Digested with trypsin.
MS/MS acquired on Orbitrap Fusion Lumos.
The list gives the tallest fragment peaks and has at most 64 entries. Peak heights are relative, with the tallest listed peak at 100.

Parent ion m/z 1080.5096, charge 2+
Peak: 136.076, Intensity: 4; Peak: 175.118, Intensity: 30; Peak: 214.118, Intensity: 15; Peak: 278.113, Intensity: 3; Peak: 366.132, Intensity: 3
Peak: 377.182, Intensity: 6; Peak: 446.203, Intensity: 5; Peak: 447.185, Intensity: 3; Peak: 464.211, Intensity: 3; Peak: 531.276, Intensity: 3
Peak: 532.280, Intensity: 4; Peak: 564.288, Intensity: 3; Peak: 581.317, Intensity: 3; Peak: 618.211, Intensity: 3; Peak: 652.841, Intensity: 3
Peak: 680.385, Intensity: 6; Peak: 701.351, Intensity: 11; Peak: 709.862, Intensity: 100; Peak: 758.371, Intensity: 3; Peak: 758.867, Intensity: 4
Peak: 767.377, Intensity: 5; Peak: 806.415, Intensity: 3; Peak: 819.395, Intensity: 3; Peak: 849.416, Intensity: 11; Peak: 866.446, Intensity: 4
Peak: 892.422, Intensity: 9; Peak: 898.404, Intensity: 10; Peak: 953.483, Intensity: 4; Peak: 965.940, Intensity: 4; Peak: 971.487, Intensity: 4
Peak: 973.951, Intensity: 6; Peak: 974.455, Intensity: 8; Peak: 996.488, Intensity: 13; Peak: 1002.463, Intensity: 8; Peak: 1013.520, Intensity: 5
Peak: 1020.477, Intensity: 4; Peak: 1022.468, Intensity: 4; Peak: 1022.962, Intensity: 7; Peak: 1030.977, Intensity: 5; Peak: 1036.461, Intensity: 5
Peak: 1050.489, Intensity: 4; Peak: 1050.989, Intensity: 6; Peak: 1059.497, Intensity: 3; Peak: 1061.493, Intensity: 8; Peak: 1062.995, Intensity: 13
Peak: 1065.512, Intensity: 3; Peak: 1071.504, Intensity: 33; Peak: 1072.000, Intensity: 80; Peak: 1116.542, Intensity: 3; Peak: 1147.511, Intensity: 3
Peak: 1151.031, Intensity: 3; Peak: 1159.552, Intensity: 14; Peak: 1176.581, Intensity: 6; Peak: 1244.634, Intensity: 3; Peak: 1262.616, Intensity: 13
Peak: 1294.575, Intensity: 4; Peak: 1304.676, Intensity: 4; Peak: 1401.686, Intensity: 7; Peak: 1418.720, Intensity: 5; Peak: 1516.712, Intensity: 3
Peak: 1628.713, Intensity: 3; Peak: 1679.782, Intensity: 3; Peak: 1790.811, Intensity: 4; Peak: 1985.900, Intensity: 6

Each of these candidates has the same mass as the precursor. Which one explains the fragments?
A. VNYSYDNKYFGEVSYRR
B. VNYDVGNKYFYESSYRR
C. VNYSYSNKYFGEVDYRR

A
Matched b and y ions per candidate: 20 for A, 8 for B and 9 for C.

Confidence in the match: 99%
Explained peaks:
Imm-Y 136.08
y1 175.12
b2 214.12
int(NY) 278.11
int(SYD) 366.13
b3 377.18
b4-H2O 446.20
b4-NH3 447.19
b4 464.21
y4-NH3 564.29
y4 581.32
y10²⁺ 652.84
y5 680.39
y11-NH3²⁺ 701.35
y11²⁺ 709.86
y12-H2O²⁺ 758.37
y12-NH3²⁺ 758.87
y12²⁺ 767.38
y7-NH3 849.42
y7 866.45
y14²⁺ 892.42
y15²⁺ 973.95
y15²⁺ isotope 974.46
y8-NH3 996.49
y8 1013.52
y16-NH3²⁺ 1022.47
y16-NH3²⁺ isotope 1022.96
y16²⁺ 1030.98
parent-H2O²⁺ 1071.50
parent-NH3²⁺ 1072.00
b9 1147.51
y9-NH3 1159.55
y9 1176.58
b10 1294.58
y10 1304.68
y11-NH3 1401.69
y11 1418.72
y12-NH3 1516.71
y13-NH3 1679.78
b16 1985.90